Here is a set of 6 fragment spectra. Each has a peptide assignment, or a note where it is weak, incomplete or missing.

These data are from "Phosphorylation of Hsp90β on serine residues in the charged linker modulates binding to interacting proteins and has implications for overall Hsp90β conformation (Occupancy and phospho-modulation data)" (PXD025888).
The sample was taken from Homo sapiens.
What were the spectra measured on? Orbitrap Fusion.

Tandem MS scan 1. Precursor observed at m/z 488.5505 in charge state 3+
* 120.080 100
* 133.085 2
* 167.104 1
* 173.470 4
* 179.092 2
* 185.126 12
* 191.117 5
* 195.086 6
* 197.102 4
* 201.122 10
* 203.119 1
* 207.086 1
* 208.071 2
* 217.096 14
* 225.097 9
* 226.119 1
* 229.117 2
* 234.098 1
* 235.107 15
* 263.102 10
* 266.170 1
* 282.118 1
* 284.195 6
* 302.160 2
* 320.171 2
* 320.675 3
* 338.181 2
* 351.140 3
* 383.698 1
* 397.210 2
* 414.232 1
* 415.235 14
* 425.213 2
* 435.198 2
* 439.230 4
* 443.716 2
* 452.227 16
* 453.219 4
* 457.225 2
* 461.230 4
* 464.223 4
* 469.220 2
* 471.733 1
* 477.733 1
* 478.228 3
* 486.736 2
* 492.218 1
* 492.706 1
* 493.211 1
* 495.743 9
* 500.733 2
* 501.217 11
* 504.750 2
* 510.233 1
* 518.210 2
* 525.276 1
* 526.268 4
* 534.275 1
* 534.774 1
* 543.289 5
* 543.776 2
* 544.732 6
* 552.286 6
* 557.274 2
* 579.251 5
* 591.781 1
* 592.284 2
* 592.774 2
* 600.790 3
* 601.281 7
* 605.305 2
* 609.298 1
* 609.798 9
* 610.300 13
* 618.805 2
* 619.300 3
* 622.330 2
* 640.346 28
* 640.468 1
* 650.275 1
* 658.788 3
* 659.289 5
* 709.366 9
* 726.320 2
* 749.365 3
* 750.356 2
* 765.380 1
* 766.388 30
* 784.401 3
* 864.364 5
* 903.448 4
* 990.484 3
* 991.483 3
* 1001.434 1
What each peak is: 120.080: F immonium | 185.126: y_1 | 195.086: internal HG | 197.102: internal SH-CO | 201.122: internal LS | 207.086: internal SH-H2O | 225.097: internal SH | 226.119: internal PQ | 229.117: internal DL | 235.107: a_2 | 263.102: b_2 | 282.118: internal SHG | 284.195: y_2 | 320.171: internal LSH-H2O | 320.675: y_5^2+ | 338.181: internal LSH | 383.698: y_7-H3PO4^2+ | 415.235: y_3 | 452.227: y_8-H3PO4^2+ | 492.218: y_8-H2O^2+ | 492.706: y_8-NH3^2+ | 493.211: y_8-NH3^2+ isotope | 495.743: y_9-H3PO4^2+ | 501.217: y_8^2+ | 525.276: y_4-H2O | 526.268: y_4-NH3 | 543.289: y_4 | 544.732: y_9^2+ | 552.286: y_10-H3PO4^2+ | 601.281: y_10^2+ | 609.798: y_11-H3PO4^2+ | 610.300: y_11-H3PO4^2+ isotope | 640.346: y_5 | 650.275: y_11-NH3^2+ | 658.788: y_11^2+ | 709.366: y_6-H3PO4 | 726.320: b_7-H3PO4 | 766.388: y_7-H3PO4 | 864.364: y_7 | 903.448: y_8-H3PO4 | 990.484: y_9-H3PO4 | 991.483: y_9-H3PO4 isotope | 1001.434: y_8
Candidates:
1. FDLSHGS(ph)PQMVR(+10) (99%)
Monoisotopic mass: 1462.6304 Da

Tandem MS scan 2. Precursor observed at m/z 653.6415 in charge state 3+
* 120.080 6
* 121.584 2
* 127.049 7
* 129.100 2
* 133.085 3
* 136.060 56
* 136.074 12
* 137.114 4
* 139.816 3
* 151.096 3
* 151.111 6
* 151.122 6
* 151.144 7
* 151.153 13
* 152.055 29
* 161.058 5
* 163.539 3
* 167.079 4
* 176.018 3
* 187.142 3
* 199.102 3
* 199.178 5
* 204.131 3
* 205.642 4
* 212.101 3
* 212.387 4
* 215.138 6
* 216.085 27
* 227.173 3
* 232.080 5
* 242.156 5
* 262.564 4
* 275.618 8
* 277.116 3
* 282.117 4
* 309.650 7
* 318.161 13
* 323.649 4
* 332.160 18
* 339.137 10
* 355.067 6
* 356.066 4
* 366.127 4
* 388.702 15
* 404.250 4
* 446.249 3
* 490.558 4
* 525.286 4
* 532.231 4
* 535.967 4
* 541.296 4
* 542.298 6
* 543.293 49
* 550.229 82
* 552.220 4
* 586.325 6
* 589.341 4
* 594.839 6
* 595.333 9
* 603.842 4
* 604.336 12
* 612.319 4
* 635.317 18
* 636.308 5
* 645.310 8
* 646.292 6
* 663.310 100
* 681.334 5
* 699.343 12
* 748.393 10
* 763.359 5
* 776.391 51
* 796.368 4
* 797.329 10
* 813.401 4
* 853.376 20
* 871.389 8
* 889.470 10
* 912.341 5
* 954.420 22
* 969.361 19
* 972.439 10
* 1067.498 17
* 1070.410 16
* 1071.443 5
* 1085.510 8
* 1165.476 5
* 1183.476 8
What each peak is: 120.080: F immonium | 121.584: y_2^2+ | 137.114: y_1-H2O | 187.142: internal LT-CO | 199.178: internal II-CO | 212.101: internal PN | 215.138: internal LT | 227.173: internal II | 242.156: y_2 | 275.618: b_6^2+ | 282.117: b_3 | 323.649: b_7-NH3^2+ | 332.160: b_7^2+ | 339.137: b_4 | 388.702: b_8^2+ | 446.249: y_4 | 525.286: y_5-H2O | 532.231: b_6-H2O | 543.293: y_5 | 550.229: b_6 | 612.319: y_6-H3PO4 | 635.317: a_7 | 645.310: b_7-H2O | 646.292: b_7-NH3 | 663.310: b_7 | 699.343: y_7-H3PO4 | 748.393: a_8 | 776.391: b_8 | 797.329: y_7 | 871.389: y_9-H3PO4 | 889.470: b_9 | 912.341: y_8 | 969.361: y_9 | 972.439: y_10-H3PO4 | 1070.410: y_10 | 1085.510: y_11-H3PO4 | 1165.476: y_11-H2O | 1183.476: y_11
Candidates:
1. HGSGPNIILTGDSS(ph)PGFSK(+8) (90%)
2. HGSGPNIILTGDS(ph)SPGFSK(+8) (10%)
Same sequence; the site is what is uncertain.
Monoisotopic mass: 1957.9026 Da

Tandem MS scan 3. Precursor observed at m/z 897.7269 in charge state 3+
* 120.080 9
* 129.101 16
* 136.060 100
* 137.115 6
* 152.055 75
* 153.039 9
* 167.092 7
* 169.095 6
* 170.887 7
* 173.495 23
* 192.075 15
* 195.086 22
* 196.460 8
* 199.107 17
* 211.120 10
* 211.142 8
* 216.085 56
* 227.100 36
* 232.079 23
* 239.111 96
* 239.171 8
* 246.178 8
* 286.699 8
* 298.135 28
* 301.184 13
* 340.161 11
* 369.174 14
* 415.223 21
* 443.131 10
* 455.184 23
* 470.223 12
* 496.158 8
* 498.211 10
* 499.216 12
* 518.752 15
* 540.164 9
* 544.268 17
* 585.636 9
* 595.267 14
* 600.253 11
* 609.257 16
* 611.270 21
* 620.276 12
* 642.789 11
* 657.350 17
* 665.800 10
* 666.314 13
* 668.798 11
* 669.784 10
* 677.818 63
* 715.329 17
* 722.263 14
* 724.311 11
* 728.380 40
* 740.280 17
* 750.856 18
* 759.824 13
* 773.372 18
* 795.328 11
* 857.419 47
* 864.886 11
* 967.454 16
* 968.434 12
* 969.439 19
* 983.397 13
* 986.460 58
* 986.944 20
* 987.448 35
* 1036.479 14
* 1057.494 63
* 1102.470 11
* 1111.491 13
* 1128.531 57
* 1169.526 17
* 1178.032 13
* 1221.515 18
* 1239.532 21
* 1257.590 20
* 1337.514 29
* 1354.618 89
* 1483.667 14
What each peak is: 129.101: y_1-H2O | 199.107: internal EP-CO | 211.120: a_2 | 227.100: internal EP | 239.111: b_2 | 298.135: internal PEA | 301.184: y_3 | 340.161: b_3 | 369.174: internal PEAA | 415.223: y_4 | 455.184: b_4 | 498.211: internal PEAAE | 499.216: b_9-H3PO4^2+ | 544.268: y_5 | 620.276: b_11-H3PO4^2+ | 657.350: y_6 | 668.798: b_12-H3PO4^2+ | 677.818: y_13^2+ | 728.380: y_7 | 740.280: b_7-H3PO4 | 857.419: y_8 | 968.434: y_9-H2O | 969.439: y_9-NH3 | 986.460: y_9 | 987.448: y_9 isotope | 1057.494: y_10 | 1111.491: y_11-NH3 | 1128.531: y_11 | 1178.032: y_22-H3PO4^2+ | 1239.532: b_11-H3PO4 | 1257.590: y_12 | 1337.514: b_11 | 1354.618: y_13 | 1483.667: y_14
Candidates:
1. THTDS(ph)SEKELEPEAAEEALENGPK (60%)
2. THTDSS(ph)EKELEPEAAEEALENGPK (35%)
Same sequence; the site is what is uncertain.

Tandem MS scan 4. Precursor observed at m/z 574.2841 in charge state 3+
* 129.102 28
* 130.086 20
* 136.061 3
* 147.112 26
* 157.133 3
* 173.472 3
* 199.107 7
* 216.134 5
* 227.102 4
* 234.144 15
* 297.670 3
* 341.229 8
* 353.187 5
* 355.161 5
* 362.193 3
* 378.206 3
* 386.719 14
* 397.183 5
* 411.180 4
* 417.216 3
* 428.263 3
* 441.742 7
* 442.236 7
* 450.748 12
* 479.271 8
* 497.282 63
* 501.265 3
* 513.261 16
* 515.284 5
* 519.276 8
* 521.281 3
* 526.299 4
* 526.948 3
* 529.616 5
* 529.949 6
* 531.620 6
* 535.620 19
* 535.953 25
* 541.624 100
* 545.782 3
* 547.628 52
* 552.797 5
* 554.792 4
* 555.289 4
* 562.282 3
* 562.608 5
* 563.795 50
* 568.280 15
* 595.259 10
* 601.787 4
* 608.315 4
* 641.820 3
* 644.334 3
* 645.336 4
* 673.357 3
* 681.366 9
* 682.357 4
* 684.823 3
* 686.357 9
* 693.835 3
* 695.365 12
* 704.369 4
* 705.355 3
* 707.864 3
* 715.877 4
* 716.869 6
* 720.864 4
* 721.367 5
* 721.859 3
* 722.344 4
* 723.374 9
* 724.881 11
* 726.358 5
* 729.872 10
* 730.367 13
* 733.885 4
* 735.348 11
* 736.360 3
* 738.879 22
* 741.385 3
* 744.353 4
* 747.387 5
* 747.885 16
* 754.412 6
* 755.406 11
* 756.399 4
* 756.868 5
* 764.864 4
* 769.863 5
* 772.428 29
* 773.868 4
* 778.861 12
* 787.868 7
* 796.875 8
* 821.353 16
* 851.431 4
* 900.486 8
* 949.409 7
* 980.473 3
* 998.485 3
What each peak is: 129.102: y_1-H2O | 130.086: y_1-NH3 | 147.112: y_1 | 157.133: a_2 | 199.107: internal PE-CO | 216.134: y_2-H2O | 227.102: internal PE | 234.144: y_2 | 297.670: b_6-H3PO4^2+ | 341.229: b_3 | 355.161: internal PEQ | 362.193: b_7-H3PO4^2+ | 378.206: y_7-NH3^2+ | 386.719: y_7^2+ | 411.180: b_7^2+ | 428.263: b_4 | 441.742: y_8-H2O^2+ | 442.236: y_8-NH3^2+ | 450.748: y_8^2+ | 479.271: internal QPRP | 497.282: b_5-H3PO4 | 501.265: y_5-H2O | 519.276: y_5 | 541.624: p-H3PO4^3+ | 552.797: b_10-H3PO4^2+ | 554.792: y_10-H2O^2+ | 555.289: y_10-H2O^2+ isotope | 563.795: y_10^2+ | 568.280: p-H2O^3+ | 595.259: b_5 | 601.787: b_10^2+ | 608.315: internal PEQPR | 684.823: b_12-H2O^2+ | 693.835: b_12^2+ | 695.365: b_13-H3PO4^2+ | 723.374: b_7-H3PO4 | 735.348: b_13-H2O^2+ | 738.879: b_14-H3PO4^2+ | 744.353: b_13^2+ | 754.412: y_7-H2O | 755.406: y_7-NH3 | 756.399: y_7-NH3 isotope | 772.428: y_7 | 778.861: b_14-H2O^2+ | 787.868: b_14^2+ | 821.353: b_7 | 851.431: b_8-H3PO4 | 900.486: y_8 | 949.409: b_8
Candidates:
1. LARSS(ph)PEQPRPSTSK (95%)
Monoisotopic mass: 1719.8305 Da

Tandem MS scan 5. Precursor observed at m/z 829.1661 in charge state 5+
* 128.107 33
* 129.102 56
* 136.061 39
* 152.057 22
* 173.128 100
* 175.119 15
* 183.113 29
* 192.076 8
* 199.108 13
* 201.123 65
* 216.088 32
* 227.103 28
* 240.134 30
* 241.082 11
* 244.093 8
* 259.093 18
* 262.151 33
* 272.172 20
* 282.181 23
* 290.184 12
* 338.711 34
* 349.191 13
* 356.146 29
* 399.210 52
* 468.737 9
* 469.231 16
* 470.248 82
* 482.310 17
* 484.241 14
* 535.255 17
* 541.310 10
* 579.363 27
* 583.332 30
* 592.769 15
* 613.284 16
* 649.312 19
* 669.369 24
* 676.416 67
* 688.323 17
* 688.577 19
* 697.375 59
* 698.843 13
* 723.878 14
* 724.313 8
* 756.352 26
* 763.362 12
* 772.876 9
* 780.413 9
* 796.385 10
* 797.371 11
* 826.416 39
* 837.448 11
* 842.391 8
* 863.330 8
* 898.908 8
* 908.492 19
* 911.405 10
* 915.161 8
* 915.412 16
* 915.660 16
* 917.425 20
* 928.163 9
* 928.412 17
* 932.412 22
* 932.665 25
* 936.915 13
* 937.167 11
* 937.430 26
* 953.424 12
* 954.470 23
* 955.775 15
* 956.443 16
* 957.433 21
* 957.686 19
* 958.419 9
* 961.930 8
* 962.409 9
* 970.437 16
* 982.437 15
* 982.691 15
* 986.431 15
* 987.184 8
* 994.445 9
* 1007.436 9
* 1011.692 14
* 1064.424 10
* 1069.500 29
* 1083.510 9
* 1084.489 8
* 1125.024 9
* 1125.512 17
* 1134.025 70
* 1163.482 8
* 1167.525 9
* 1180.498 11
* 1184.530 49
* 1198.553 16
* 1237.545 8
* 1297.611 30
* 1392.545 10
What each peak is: 173.128: a_2 | 175.119: y_1 | 183.113: b_2-H2O | 199.108: internal PE-CO | 201.123: b_2 | 227.103: internal PE | 241.082: internal EE-H2O | 244.093: internal DQ | 259.093: internal EE | 262.151: y_2 | 282.181: b_3-H2O | 349.191: y_6^2+ | 356.146: internal PEE | 399.210: y_3 | 468.737: y_8-H2O^2+ | 469.231: y_8-NH3^2+ | 470.248: y_4 | 484.241: internal PEEK | 535.255: y_9^2+ | 583.332: y_5 | 592.769: y_10^2+ | 613.284: internal PEEEK | 649.312: y_11^2+ | 697.375: y_6 | 698.843: y_12^2+ | 756.352: y_19^3+ | 763.362: y_13^2+ | 826.416: y_7 | 917.425: y_23^3+ | 954.470: y_8 | 1069.500: y_9 | 1125.024: y_19-H2O^2+ | 1125.512: y_19-NH3^2+ | 1134.025: y_19^2+ | 1184.530: y_10 | 1297.611: y_11 | 1392.545: b_12
Candidates:
1. VTVSS(ph)DHEEVDNPEEKPEEEKEEVIDDQENLAHSR (60%)
2. VTVS(ph)SDHEEVDNPEEKPEEEKEEVIDDQENLAHSR (35%)
Same sequence; the site is what is uncertain.

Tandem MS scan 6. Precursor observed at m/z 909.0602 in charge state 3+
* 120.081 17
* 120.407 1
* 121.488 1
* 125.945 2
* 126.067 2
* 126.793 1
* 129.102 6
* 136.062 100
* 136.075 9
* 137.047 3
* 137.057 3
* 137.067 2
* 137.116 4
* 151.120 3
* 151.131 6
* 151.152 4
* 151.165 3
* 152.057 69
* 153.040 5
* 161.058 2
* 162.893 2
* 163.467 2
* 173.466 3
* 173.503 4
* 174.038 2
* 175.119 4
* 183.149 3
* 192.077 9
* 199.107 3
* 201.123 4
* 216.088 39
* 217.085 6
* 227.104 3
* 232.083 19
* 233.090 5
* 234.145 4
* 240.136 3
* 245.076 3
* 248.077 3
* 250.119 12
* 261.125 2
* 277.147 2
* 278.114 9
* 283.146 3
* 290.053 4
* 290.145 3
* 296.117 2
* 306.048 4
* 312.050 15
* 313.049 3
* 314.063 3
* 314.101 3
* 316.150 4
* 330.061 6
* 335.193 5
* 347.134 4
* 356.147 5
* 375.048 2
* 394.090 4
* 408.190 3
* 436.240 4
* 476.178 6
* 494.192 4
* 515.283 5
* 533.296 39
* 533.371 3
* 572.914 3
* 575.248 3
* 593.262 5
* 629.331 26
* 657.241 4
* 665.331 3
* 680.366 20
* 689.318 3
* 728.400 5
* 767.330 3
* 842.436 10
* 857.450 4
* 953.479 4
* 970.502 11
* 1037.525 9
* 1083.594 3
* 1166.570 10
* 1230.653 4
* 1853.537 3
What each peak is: 120.081: F immonium | 129.102: y_1-H2O | 136.075: Y immonium | 234.145: y_2 | 250.119: a_2 | 278.114: b_2 | 316.150: internal SEV | 335.193: y_3 | 347.134: b_3-H2O | 436.240: y_4 | 476.178: b_4-H2O | 494.192: b_4 | 515.283: y_5-H2O | 533.296: y_5 | 575.248: b_5-H2O | 593.262: b_5 | 680.366: y_6 | 689.318: b_6-NH3 | 1037.525: y_9 | 1166.570: y_10
Candidates:
1. NYSEVIEVDES(ph)DVEEDIFPTTSK (90%)
Monoisotopic mass: 2724.1579 Da